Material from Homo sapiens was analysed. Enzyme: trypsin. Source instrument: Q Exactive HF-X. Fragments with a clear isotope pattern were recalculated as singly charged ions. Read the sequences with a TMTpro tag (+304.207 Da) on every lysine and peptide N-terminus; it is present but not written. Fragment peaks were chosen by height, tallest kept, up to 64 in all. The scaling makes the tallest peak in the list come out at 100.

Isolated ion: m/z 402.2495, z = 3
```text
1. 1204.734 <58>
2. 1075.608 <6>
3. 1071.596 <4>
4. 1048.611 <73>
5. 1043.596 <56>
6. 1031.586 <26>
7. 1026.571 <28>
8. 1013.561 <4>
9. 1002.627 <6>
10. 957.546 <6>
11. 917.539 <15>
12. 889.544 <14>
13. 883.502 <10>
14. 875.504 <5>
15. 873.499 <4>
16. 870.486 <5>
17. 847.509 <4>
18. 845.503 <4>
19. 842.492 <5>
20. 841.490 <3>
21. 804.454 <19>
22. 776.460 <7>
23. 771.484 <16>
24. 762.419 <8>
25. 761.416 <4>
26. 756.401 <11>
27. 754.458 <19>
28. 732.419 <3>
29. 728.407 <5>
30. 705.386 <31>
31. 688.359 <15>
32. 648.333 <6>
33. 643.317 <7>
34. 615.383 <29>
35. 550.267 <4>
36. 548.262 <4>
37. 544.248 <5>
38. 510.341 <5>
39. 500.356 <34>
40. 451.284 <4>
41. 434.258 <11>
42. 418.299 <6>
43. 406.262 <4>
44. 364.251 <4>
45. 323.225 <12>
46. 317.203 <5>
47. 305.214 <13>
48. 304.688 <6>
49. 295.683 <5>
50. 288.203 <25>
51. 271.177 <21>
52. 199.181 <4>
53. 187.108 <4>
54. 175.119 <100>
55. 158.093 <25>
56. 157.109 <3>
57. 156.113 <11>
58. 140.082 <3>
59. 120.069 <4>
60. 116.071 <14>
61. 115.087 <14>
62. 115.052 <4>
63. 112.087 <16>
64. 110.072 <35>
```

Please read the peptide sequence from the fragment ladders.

For precursor m/z 402.2495 and charge 3+: neutral mass 1203.727 Da.

The y series goes from the C-terminus, and its starting value is water plus a proton (19.018):
y1 175.119: +156.101 = R
y2 288.203: +113.084 = L/I
y4 500.356: +212.153 = a gap that may be L/I + V (this step gives no order)
y5 615.383: +115.027 = D
y6 771.484: +156.101 = R
MH+ - last y ion: 433.25 = E with the terminal +304.21

Beginning at a proton (1.007), read the b ions from the N-terminus:
b1 434.258: +433.251 = E with the terminal +304.21
b3 705.386: +271.128 = a gap that may be D + R (this step gives no order)
b4 804.454: +99.068 = V
b5 917.539: +113.085 = L/I
(MH+ - H2O) less the final b ion: 269.18 = a gap that may be L/I + R (this step gives no order)

ERDVILR matches; calculated mass 1203.726 Da. The masses do not tell L from I, so that choice is not read from the ladders.

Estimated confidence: confident
Peak assignments:
112.087  imm R-NH3
157.109  y1-H2O
158.093  y1-NH3
175.119  y1
271.177  y2-NH3
288.203  y2
295.683  b2++
305.214  whole tag
406.262  a1
434.258  b1
500.356  y4
615.383  y5
688.359  b3-NH3
705.386  b3
754.458  y6-NH3
771.484  y6
776.460  a4
804.454  b4
889.544  a5
917.539  b5
1204.734  prec